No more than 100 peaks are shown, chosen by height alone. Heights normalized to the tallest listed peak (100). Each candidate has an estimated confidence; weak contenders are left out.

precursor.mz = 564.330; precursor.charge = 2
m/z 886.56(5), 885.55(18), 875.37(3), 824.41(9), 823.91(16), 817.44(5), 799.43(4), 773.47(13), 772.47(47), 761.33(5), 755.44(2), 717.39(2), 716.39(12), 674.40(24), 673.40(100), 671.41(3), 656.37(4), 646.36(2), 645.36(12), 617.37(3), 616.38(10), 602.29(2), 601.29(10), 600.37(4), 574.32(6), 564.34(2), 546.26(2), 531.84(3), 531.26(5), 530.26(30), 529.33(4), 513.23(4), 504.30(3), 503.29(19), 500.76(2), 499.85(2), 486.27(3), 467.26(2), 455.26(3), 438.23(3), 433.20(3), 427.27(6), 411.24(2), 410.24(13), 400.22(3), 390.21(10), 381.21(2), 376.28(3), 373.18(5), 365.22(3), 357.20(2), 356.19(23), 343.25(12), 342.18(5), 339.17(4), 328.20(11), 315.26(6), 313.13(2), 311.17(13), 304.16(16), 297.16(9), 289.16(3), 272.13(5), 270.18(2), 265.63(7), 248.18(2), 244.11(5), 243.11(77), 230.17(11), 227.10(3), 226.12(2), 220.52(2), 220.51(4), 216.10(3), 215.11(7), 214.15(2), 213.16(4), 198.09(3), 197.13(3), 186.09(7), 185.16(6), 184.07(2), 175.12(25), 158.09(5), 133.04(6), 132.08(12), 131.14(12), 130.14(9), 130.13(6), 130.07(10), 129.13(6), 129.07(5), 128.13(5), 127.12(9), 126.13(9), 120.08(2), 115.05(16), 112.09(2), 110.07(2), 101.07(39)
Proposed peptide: GGQLVGILTNR
Confidence: 0.99
PTMs: none | Molecular formula: C48H86N16O15 | Monoisotopic mass: 1126.6459 Da | Intensity explained: 64% | From protein: Inosine-5'-monophosphate dehydrogenase (guaB, A0A6P1ZEJ9) | Protein positions: 126-136 | Species: Oceanidesulfovibrio marinus | Neutral mass: 1126.645 Da | Order not shown by the fragments: none
Peak assignments: 175.12 -> y1, 289.16 -> y2, 390.21 -> y3, 503.29 -> y4, 616.38 -> y5, 673.40 -> y6, 772.47 -> y7, 885.55 -> y8, 115.05 -> b2, 243.11 -> b3, 356.19 -> b4, 455.26 -> b5, 158.09 -> y1-NH3, 272.13 -> y2-NH3, 373.18 -> y3-NH3, 486.27 -> y4-NH3, 656.37 -> y6-NH3, 328.20 -> y6-H2O(2+), 755.44 -> y7-NH3, 339.17 -> b4-NH3, 438.23 -> b5-NH3, 215.11 -> a3, 427.27 -> a5, 185.16 -> internal LV-CO, 186.09 -> internal GQ, 198.09 -> internal TN-H2O, 213.16 -> internal LV, 216.10 -> internal TN, 270.18 -> internal LVG, 101.07 -> immonium Q, 112.09 -> immonium R-NH3, 126.13 -> tag reporter, 127.12 -> tag reporter, 128.13 -> tag reporter, 129.13 -> tag reporter, 130.13 -> tag reporter, 130.14 -> tag reporter, 131.14 -> tag reporter, 244.11 -> b3 13C, 357.20 -> b4 13C, 504.30 -> y4 13C, 674.40 -> y6 13C, 773.47 -> y7 13C, 886.56 -> y8 13C

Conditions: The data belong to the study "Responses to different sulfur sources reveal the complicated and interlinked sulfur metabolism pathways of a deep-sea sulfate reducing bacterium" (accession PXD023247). Sample from Oceanidesulfovibrio marinus. Digested with trypsin. Which instrument and fragmentation? Q Exactive Plus and HCD.